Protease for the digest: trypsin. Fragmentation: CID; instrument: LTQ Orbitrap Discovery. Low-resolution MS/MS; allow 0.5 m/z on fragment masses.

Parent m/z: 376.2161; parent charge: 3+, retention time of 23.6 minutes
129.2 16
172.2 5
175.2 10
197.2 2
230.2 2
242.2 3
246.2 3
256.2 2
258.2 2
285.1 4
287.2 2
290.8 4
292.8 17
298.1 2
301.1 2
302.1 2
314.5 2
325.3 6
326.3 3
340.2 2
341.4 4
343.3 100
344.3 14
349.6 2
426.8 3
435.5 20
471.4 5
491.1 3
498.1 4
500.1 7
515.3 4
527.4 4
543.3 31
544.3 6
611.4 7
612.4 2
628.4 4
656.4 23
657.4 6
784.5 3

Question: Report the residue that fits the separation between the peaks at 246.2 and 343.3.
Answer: Spacing 97.1 -> proline (P), residue mass 97.1.

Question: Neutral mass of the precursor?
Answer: A neutral mass of 1125.626 Da follows from (m/z − 1.00728) × 3.

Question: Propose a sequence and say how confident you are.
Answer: [Carbamidomethyl]-AERELKPAR [good]

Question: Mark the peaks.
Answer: b1+ (129.2) | y3++ (172.2) | y1+ (175.2) | a2+ (230.2) | y2+ (246.2) | b2+ (258.2) | y5++ (292.8) | y3-H2O+ (325.3) | y3+ (343.3) | y7++ (435.5) | y4+ (471.4) | b4+ (543.3) | b4+ isotope (544.3) | b5+ (656.4) | b5+ isotope (657.4) | b6+ (784.5)

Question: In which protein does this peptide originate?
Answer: ATP synthase F(1) complex subunit gamma, mitochondrial (Atp5f1c, Q91VR2), residues 59 to 67.

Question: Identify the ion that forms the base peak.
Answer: The peak at m/z 343.3 is the ion y3+, which here means the last 3 residues (PAR), charge 1+.

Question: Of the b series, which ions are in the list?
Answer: b1, b2, b4, b5 and b6.

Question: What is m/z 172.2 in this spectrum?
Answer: It is y3++ at m/z 172.2: the last 3 residues (PAR), charge 2+.